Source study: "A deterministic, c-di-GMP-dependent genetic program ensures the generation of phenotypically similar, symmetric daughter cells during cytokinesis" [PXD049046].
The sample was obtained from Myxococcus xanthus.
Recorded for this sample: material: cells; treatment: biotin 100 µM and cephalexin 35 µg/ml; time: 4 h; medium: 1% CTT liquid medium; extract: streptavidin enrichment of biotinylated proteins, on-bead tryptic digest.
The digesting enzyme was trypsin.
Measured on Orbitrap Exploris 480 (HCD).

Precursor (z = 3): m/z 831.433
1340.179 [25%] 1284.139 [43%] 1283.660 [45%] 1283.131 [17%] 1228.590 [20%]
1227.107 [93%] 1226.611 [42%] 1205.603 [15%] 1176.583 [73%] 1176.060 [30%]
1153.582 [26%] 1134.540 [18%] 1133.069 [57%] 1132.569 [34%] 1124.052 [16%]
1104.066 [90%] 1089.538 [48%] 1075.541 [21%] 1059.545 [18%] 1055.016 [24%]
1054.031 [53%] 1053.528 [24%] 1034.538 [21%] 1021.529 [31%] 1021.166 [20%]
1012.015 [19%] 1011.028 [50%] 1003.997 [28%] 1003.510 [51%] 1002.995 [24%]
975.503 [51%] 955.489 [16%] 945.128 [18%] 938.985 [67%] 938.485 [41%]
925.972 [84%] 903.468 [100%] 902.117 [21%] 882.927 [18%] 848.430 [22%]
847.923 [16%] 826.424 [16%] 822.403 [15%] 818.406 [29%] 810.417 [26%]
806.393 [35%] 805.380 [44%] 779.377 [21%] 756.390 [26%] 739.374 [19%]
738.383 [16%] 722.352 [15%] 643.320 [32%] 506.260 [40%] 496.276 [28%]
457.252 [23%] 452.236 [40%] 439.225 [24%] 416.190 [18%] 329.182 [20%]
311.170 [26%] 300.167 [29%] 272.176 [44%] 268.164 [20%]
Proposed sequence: VSVGEAVGVIAAQSIGEPGTQLTMR with a sodium ion in place of a proton (+21.982 Da); the site is not settled, probability 40%
Measured neutral mass: 2491.277 Da
Interpreted peaks:
268.164 b3-H2O
311.170 internal QSI-H2O
329.182 internal QSI
452.236 y8 2+
847.923 y16 2+
848.430 y16 2+ iso1
903.468 y8
925.972 y18 2+
975.503 y19 2+
1011.028 y20 2+
1075.541 y21 2+
1153.582 y23 2+